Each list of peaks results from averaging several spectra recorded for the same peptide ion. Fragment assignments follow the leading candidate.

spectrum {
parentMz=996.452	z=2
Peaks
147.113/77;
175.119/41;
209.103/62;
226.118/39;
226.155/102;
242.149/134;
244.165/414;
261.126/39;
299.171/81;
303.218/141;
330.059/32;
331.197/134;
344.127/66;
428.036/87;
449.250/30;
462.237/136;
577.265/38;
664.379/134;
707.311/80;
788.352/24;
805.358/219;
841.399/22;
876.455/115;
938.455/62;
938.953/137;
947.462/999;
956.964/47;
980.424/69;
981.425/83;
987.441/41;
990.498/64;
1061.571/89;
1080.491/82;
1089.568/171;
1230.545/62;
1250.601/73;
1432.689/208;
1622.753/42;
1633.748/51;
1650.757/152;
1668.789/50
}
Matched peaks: 147.11 [y1 +K], 244.17 [y2 +P], 331.20 [y3 +S], 462.24 [y4 +M], 577.27 [y5 +D], 805.36 [y7 +PM], 1230.55 [y11], 1668.79 [y15], 226.16 [y2-18], 664.38 [b6-98], 841.40 [b7-18], 876.46 [b8-98], 990.50 [b9-98], 1089.57 [b10-98], 1432.69 [b13-98], 1650.76 [b15-98], 947.46 [p-98^2], 987.44 [p-18^2], 344.13 [int(PMD)]
Putative peptide: S[Phospho]RPIVEPDNVPMDMSPK - 99%
PTMs: phosphorylation on S1; Explained intensity: 68%; Bond coverage: 8 of 16; Species: Escherichia coli; Order taken from the database: S1-R2, P3-E6, P7-V10, P11-M12

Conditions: Species sampled: Escherichia coli. Acquired with HCD fragmentation.